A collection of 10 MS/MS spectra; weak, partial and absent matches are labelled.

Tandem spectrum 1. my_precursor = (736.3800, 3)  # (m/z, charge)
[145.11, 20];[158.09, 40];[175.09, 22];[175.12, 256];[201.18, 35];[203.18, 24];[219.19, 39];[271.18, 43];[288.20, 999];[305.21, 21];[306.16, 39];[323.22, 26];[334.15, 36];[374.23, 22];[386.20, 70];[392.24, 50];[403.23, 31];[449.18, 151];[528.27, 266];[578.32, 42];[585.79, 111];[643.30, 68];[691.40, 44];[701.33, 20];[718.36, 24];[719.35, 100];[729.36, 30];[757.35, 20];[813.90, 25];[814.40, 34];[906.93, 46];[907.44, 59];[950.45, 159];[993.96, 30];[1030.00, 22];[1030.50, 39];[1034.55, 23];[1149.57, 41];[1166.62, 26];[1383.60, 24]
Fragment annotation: 175.12 = y_1 | 528.27 = y_9^2 | 585.79 = y_10^2 | 643.30 = y_11^2 | 757.35 = y_13^2 | 813.90 = y_14^2 | 906.93 = y_15^2 | 392.24 = b_1 | 578.32 = b_2 | 691.40 = b_3 | 1034.55 = b_6 | 1149.57 = b_7 | 158.09 = y_1-17 | 1383.60 = y_12-17 | 814.40 = y_14^2 13C | 907.44 = y_15^2 13C
ID: [iTRAQ8plex]-SWLLDDDGGFRNTFTR picked at isotope +3 (90%)

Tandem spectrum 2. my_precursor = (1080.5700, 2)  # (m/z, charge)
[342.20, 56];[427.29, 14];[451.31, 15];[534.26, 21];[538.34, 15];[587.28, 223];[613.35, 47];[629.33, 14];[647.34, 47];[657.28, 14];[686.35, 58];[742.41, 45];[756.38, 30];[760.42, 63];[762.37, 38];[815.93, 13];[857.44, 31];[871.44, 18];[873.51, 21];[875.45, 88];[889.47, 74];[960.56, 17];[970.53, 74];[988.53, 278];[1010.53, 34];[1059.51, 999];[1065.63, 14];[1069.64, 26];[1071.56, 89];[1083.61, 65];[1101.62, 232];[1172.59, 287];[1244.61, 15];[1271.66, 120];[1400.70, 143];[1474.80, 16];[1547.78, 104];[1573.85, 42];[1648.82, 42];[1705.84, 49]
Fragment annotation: 587.28 = y_5 | 686.35 = y_6 | 1059.51 = y_9 | 1172.59 = y_10 | 1271.66 = y_11 | 1400.70 = y_12 | 1547.78 = y_13 | 1648.82 = y_14 | 1705.84 = y_15 | 342.20 = b_3 | 613.35 = b_6 | 760.42 = b_7 | 889.47 = b_8 | 988.53 = b_9 | 1101.62 = b_10 | 1573.85 = b_14 | 742.41 = b_7-18 | 970.53 = b_9-18 | 1083.61 = b_10-18 | 1071.56 = p-18^2
ID: LIDLGTFEVIPFEVPAEDR (99%)

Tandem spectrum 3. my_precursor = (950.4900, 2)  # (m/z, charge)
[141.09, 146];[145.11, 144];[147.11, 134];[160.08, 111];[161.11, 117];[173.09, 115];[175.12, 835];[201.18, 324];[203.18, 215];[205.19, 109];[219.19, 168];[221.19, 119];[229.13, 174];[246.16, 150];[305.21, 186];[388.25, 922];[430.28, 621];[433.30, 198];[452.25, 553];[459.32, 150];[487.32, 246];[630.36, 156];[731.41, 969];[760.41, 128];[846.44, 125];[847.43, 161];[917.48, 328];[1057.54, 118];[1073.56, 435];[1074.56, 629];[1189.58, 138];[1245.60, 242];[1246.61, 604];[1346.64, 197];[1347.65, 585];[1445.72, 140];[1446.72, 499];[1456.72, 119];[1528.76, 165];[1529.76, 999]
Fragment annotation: 175.12 = y_1 | 246.16 = y_2 | 430.28 = y_4 | 630.36 = y_6 | 731.41 = y_7 | 846.44 = y_8 | 1073.56 = y_10 | 1245.60 = y_12 | 1346.64 = y_13 | 1445.72 = y_14 | 452.25 = b_1 | 229.13 = y_2-17 | 487.32 = b_2-64 | 760.41 = b_5-64 | 305.21 = cleaved tag | 1074.56 = y_10 13C | 1246.61 = y_12 13C | 1446.72 = y_14 13C
ID: [iTRAQ8plex]-M[Oxidation]VTGDNLDTAEAIAR picked at isotope +3 (99%)

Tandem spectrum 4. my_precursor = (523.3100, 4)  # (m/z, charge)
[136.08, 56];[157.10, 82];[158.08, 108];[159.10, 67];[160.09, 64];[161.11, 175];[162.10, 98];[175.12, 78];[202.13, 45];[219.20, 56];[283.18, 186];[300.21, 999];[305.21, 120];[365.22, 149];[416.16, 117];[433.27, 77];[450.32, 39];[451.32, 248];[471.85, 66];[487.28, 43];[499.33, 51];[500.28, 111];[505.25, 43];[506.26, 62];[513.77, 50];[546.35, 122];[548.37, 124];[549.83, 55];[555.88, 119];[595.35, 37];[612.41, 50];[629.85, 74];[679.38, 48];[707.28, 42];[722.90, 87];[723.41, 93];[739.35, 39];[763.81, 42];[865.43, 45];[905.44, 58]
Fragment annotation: 451.32 = y_1 | 548.37 = y_2 | 549.83 = y_7^2 | 629.85 = y_8^2 | 679.38 = y_9^2 | 722.90 = y_10^2 | 433.27 = b_2 | 546.35 = b_3 | 305.21 = cleaved tag
ID: [iTRAQ8plex]-GAIVSVC[Carbamidomethyl]SHLGRPK[iTRAQ8plex] picked at isotope +1 (99%)

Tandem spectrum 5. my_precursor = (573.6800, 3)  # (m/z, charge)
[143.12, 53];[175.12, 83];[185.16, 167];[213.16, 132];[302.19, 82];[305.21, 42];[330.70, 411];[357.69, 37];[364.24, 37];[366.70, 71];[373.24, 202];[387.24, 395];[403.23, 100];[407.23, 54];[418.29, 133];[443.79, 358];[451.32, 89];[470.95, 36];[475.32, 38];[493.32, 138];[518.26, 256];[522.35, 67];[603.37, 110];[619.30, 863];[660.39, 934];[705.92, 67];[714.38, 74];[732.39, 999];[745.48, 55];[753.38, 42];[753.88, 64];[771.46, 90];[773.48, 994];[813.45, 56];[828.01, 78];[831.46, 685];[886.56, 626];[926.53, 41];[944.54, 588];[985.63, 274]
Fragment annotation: 175.12 = y_1 | 403.23 = y_3 | 518.26 = y_4 | 619.30 = y_5 | 732.39 = y_6 | 366.70 = y_6^2 | 831.46 = y_7 | 944.54 = y_8 | 418.29 = b_1 | 475.32 = b_2 | 603.37 = b_3 | 660.39 = b_4 | 773.48 = b_5 | 886.56 = b_6 | 985.63 = b_7 | 714.38 = y_6-18 | 357.69 = y_6-18^2 | 813.45 = y_7-18 | 407.23 = y_7-18^2 | 926.53 = y_8-18 | 745.48 = a_5 | 185.16 = internal LV-28 | 213.16 = internal LV
ID: [iTRAQ8plex]-LGQGILVLTDVER picked at isotope +2 (99%)

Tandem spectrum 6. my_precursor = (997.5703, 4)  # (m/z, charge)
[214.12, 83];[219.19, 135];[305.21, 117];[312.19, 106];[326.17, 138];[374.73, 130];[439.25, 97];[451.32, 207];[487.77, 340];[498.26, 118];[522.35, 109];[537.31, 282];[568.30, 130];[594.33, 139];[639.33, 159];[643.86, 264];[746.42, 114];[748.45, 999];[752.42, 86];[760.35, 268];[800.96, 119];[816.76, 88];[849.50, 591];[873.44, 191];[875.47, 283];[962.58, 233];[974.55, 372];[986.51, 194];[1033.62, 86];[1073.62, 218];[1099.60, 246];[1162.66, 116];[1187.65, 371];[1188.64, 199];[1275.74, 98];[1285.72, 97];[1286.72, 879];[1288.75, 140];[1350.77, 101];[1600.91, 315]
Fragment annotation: 451.32 = y_1 | 522.35 = y_2 | 748.45 = y_4 | 374.73 = y_4^2 | 849.50 = y_5 | 962.58 = y_6 | 1033.62 = y_7 | 1162.66 = y_8 | 1275.74 = y_9 | 1600.91 = y_12 | 800.96 = y_12^2 | 746.42 = b_4 | 875.47 = b_5 | 974.55 = b_6 | 1073.62 = b_7 | 1187.65 = b_8 | 1286.72 = b_9 | 214.12 = internal VN | 312.19 = internal PLT | 326.17 = internal IPN[Deamidated] | 439.25 = internal IIPN[Deamidated] | 498.26 = internal PLTAD | 568.30 = internal PN[Deamidated]ILE | 639.33 = internal PN[Deamidated]ILEA
ID: [iTRAQ8plex]-INDVEVVNVPLTADFDLIIPN[Deamidated]ILEAITPEAK[iTRAQ8plex] picked at isotope +2 (80%) / [iTRAQ8plex]-INDVEVVNVPLTADFDLIIPNILEAITPEAK[iTRAQ8plex] picked at isotope +3 (10%)
The 1 Da shift has two readings: isotope or deamidation.

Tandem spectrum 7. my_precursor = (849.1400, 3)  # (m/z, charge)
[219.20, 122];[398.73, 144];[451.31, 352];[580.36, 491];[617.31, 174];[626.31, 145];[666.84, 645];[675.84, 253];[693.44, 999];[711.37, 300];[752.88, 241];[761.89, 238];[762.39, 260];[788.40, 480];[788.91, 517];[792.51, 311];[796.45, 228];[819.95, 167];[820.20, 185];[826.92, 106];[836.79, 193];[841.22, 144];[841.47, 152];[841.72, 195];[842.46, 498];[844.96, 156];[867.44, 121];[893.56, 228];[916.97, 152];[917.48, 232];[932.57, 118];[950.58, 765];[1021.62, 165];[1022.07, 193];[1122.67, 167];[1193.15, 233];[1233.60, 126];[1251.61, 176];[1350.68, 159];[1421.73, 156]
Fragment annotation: 451.31 = y_1 | 580.36 = y_2 | 693.44 = y_3 | 792.51 = y_4 | 893.56 = y_5 | 950.58 = y_6 | 1021.62 = y_7 | 1122.67 = y_8 | 1251.61 = b_8 | 1350.68 = b_9 | 1421.73 = b_10 | 932.57 = y_6-18 | 1233.60 = b_8-18 | 842.46 = p-18^3
ID: [iTRAQ8plex]-YFFSSIDSVATAGTVIEK[iTRAQ8plex] picked at isotope +2 (99%)

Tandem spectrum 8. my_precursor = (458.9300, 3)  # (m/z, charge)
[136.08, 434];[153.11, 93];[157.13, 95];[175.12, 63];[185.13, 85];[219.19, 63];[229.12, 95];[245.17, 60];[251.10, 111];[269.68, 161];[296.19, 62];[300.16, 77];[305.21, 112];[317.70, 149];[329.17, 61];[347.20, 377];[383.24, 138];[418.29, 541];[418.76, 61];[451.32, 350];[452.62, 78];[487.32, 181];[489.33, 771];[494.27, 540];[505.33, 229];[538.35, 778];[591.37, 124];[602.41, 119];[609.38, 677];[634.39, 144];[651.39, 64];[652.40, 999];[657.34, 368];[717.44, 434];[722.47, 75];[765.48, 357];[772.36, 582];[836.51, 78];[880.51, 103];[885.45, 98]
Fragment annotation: 175.12 = y_1 | 347.20 = y_3 | 494.27 = y_4 | 657.34 = y_5 | 329.17 = y_5^2 | 772.36 = y_6 | 885.45 = y_7 | 418.29 = b_1 | 489.33 = b_2 | 602.41 = b_3 | 717.44 = b_4 | 880.51 = b_5 | 157.13 = internal AL-28 | 185.13 = internal AL | 229.12 = internal LD | 300.16 = internal ALD | 136.08 = Imm-Y | 305.21 = cleaved tag
ID: [iTRAQ8plex]-LALDYFATR picked at isotope +1 (99%)

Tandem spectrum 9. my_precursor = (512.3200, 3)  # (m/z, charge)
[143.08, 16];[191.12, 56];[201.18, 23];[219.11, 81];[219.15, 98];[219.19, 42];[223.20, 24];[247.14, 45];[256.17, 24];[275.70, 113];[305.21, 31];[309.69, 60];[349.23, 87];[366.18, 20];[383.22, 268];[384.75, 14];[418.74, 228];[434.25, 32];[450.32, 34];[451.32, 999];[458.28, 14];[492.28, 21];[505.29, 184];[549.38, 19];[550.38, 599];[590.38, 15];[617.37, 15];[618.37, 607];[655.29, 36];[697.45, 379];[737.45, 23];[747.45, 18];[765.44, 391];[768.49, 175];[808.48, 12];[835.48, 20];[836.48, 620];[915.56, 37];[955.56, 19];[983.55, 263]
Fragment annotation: 451.32 = y_1 | 550.38 = y_2 | 275.70 = y_2^2 | 697.45 = y_3 | 349.23 = y_3^2 | 768.49 = y_4 | 384.75 = y_4^2 | 915.56 = y_5 | 458.28 = y_5^2 | 434.25 = b_1 | 505.29 = b_2 | 618.37 = b_3 | 765.44 = b_4 | 836.48 = b_5 | 983.55 = b_6 | 590.38 = a_3 | 737.45 = a_4 | 808.48 = a_5 | 191.12 = internal FA-28 | 219.11 = internal FA | 219.15 = internal FV-28 | 247.14 = internal FV | 366.18 = internal FAF | 305.21 = cleaved tag
ID: [iTRAQ8plex]-EALFAFVK[iTRAQ8plex] picked at isotope +2 (99%)

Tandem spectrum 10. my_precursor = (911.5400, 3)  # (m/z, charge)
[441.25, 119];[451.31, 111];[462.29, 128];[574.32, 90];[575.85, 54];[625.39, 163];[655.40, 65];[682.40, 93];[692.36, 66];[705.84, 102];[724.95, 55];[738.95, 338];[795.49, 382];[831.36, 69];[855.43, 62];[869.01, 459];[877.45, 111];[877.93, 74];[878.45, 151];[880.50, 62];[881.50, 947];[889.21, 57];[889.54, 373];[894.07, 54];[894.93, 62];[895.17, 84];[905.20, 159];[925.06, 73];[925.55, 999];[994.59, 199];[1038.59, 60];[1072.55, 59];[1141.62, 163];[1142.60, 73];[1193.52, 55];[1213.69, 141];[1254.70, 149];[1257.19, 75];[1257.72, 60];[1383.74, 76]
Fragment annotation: 451.31 = y_1 | 655.40 = y_3 | 881.50 = y_5 | 441.25 = y_5^2 | 994.59 = y_6 | 1141.62 = y_7 | 1254.70 = y_8 | 462.29 = b_3^2 | 575.85 = b_5^2 | 625.39 = b_6^2 | 682.40 = b_8^2 | 738.95 = b_9^2 | 795.49 = b_10^2 | 869.01 = b_11^2 | 925.55 = b_12^2 | 1038.59 = b_14^2 | 889.54 = p-64^3 | 905.20 = p-17^3
ID: [iTRAQ8plex]-K[iTRAQ8plex]ADLNVGGILM[Oxidation]LPEGFK[iTRAQ8plex] picked at isotope +2 (99%)

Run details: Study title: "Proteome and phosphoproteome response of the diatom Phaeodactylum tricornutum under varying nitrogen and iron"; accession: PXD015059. Sample origin: Phaeodactylum tricornutum. Digestion was done with trypsin. Recorded on LTQ Orbitrap Velos.